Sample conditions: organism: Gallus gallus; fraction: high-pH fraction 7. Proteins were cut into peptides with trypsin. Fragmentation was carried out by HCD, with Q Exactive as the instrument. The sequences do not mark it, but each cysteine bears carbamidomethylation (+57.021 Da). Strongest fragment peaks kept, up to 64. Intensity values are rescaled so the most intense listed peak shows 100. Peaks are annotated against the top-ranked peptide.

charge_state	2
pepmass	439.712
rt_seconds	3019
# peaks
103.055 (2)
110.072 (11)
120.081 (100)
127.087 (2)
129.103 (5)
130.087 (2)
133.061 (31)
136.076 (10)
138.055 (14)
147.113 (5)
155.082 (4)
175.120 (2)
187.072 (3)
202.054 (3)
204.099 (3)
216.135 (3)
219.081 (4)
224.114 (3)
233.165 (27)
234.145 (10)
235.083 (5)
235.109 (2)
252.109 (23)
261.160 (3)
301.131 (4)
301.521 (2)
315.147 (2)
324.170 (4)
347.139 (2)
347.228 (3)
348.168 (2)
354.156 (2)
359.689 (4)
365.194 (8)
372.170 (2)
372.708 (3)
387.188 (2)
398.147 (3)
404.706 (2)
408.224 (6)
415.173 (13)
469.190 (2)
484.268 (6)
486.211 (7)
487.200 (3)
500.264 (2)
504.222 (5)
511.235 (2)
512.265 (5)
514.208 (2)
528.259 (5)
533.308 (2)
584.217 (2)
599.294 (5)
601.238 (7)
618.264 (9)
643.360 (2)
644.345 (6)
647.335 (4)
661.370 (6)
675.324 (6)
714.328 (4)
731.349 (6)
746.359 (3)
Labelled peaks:
110.072,Imm-H
120.081,Imm-F
133.061,y(1)
136.076,Imm-Y
187.072,y(2)-NH3
204.099,y(2)
224.114,internal-NH-CO
233.165,a(2)
235.109,internal-YA
252.109,internal-NH
261.160,b(2)
301.131,internal-HY
365.194,internal-INH
372.170,internal-HYA
415.173,internal-NHY
484.268,a(4)
486.211,y(4)-H2O
487.200,y(4)-NH3
504.222,y(4)
512.265,b(4)
528.259,internal-INHY
601.238,y(5)-NH3
618.264,y(5)
647.335,a(5)
675.324,b(5)
714.328,y(6)-NH3
731.349,y(6)
746.359,b(6)
Putative peptide: FINHYAN
Estimated confidence: 70%
Not ruled out: FLNHYAN (confidence 30%)
Measured neutral mass: 877.409 Da